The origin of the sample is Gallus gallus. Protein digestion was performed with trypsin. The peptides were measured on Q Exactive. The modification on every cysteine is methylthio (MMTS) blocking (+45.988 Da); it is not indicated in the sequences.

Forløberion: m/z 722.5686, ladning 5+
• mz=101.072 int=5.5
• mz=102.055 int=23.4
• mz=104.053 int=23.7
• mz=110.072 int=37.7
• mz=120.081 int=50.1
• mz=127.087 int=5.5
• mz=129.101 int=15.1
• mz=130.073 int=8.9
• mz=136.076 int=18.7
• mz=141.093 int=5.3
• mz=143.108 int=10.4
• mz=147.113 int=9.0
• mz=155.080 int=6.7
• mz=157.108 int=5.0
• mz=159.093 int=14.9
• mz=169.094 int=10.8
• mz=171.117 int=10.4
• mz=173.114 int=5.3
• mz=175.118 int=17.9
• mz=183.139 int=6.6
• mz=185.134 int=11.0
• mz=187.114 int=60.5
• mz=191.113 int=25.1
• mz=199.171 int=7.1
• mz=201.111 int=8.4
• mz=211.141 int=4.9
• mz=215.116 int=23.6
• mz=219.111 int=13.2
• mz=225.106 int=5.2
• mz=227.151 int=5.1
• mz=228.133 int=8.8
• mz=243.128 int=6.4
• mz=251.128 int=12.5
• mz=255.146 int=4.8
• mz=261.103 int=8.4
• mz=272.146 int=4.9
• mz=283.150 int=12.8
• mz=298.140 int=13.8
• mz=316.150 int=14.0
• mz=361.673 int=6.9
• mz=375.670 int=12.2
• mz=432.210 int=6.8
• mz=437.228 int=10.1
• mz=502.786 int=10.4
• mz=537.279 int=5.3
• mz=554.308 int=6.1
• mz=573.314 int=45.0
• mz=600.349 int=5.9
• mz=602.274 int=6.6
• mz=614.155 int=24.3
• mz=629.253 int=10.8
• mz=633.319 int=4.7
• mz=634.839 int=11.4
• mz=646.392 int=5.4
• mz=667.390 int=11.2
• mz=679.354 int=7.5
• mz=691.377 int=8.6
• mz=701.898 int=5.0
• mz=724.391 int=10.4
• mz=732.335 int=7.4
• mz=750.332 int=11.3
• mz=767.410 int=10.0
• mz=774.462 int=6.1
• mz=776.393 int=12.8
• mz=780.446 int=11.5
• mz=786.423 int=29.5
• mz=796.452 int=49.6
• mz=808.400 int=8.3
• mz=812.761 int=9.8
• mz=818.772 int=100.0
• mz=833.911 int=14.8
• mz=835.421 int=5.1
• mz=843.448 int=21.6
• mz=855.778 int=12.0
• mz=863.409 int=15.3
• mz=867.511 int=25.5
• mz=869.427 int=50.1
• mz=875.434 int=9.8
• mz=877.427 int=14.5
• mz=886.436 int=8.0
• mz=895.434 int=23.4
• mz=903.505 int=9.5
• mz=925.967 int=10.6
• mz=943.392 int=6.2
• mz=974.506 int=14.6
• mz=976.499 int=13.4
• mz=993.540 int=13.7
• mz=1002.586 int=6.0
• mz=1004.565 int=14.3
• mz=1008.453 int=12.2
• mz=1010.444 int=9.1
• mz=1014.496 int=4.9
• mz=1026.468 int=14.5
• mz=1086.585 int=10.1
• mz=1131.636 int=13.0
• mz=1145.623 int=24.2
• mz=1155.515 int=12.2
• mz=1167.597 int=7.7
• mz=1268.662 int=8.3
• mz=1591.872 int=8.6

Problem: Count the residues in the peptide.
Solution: Residues: 31.

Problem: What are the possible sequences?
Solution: WLHLEESMEPGGAWGSHLPLLTYHSLLELHR - confident, 99%

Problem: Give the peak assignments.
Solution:
y22^3+	818.77
y13^2+	796.45
imm H	110.07
y21^3+	786.42
y7	867.51
imm M	104.05
imm E	102.06
b7	895.43
imm Y	136.08
y1	175.12
imm W	159.09
b7-H2O	877.43
b8	1026.47
y8	1004.57
y17^2+	993.54
b8-H2O	1008.45
b9	1155.52
y10^2+	634.84
y5	667.39
y8^2+	502.79
b3	437.23
y18^2+	1086.59
y20^3+	767.41
y13	1591.87
y11^2+	691.38
b6	808.40
y10	1268.66
b5	679.35
y4	554.31
y4-NH3	537.28
y1-H2O	157.11

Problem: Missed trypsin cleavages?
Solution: Count: 0.